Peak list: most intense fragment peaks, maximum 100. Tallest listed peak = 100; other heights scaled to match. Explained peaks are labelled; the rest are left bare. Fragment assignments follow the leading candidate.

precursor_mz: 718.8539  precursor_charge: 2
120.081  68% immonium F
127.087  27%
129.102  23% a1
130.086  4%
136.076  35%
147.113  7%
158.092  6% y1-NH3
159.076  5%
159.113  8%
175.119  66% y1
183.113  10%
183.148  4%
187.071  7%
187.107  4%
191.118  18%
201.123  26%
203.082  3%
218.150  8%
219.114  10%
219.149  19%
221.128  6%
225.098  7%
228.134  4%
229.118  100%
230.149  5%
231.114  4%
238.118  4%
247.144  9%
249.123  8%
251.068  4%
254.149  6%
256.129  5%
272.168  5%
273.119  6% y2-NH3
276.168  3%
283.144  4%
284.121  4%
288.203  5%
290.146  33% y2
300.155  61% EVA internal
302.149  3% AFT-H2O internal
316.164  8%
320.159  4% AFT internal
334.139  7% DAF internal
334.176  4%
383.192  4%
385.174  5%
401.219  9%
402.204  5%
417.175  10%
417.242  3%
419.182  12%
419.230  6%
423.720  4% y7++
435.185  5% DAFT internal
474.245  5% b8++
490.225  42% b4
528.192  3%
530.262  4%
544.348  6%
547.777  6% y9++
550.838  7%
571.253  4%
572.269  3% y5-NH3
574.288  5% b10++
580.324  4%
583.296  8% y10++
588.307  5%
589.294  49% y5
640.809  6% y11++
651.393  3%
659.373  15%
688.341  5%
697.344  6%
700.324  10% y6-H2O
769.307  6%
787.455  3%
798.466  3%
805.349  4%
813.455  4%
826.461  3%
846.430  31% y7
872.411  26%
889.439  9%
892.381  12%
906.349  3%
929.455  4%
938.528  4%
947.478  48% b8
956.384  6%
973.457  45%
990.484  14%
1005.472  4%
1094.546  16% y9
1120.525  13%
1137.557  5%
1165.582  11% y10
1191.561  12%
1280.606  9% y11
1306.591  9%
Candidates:
  [Carbamyl]-IDAFTKEVAEDR (low, 55%)
  IDAFTK[Carbamyl]EVAEDR (very low, 35%)
The fragments leave the site open.
Taxon: Salpingoeca rosetta
Measured neutral mass: 1435.693 Da

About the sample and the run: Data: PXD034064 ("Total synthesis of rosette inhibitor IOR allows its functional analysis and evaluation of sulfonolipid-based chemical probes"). For digestion, trypsin was used.